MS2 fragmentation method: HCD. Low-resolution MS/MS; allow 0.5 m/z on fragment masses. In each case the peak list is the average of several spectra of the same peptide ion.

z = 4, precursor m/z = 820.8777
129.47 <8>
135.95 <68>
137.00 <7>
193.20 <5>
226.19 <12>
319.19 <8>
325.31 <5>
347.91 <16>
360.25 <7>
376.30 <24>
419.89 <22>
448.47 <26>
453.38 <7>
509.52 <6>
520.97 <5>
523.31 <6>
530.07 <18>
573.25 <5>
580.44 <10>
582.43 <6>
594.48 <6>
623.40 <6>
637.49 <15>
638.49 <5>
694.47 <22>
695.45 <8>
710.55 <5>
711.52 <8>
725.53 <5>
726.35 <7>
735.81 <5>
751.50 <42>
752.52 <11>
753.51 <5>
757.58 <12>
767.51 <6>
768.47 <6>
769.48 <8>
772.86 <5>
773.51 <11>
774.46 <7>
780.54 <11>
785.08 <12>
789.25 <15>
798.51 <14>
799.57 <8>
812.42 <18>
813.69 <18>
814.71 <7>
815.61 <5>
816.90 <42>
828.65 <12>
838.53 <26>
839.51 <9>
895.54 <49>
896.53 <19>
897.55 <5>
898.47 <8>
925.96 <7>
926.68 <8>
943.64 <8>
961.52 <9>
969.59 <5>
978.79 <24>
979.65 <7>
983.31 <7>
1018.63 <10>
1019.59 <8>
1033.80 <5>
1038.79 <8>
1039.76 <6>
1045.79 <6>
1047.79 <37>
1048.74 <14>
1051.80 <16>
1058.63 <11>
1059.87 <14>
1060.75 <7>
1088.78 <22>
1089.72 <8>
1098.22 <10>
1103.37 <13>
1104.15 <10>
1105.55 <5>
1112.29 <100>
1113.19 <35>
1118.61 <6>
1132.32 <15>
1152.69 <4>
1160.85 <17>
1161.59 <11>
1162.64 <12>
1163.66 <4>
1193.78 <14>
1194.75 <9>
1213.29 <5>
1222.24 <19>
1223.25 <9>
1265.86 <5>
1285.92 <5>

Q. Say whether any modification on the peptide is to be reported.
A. No, none.

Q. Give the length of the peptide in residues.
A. Peptide length = 32 residues.

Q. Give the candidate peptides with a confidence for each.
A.
1. KPQVEESYGSGYGSRPQGGEEYGSGGGGYGRK, probability 0.99

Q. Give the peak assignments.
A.
b(2): 226.19
y(7)++: 347.91
y(3): 360.25
y(8)++: 376.30
y(9)++: 419.89
y(10)++: 448.47
b(4): 453.38
y(4): 523.31
y(11)++: 530.07
y(5): 580.44
b(5): 582.43
y(12)++: 594.48
y(6): 637.49
y(6) M+1: 638.49
y(7): 694.47
y(7) M+1: 695.45
b(6): 711.52
y(8): 751.50
y(8) M+1: 752.52
b(7): 798.51
b(7) M+1: 799.57
b(15)++: 813.69
y(17)++ or y(25)+++: 828.65
y(9): 838.53
y(9) M+1: 839.51
y(10): 895.54
y(10) M+1: 896.53
b(17)++: 925.96
b(8)-H2O or y(28)+++: 943.64
b(8): 961.52
y(20)++: 978.79
b(9): 1018.63
b(9) M+1: 1019.59
b(20)-H2O++: 1038.79
b(20)++: 1047.79
y(11): 1058.63
y(22)++: 1088.78
b(10): 1105.55
b(21)++: 1112.29
y(23)++: 1132.32
y(24)++: 1160.85
b(11): 1162.64
b(11) M+1: 1163.66
b(22)++: 1193.78
b(23)++: 1222.24
b(24)++: 1265.86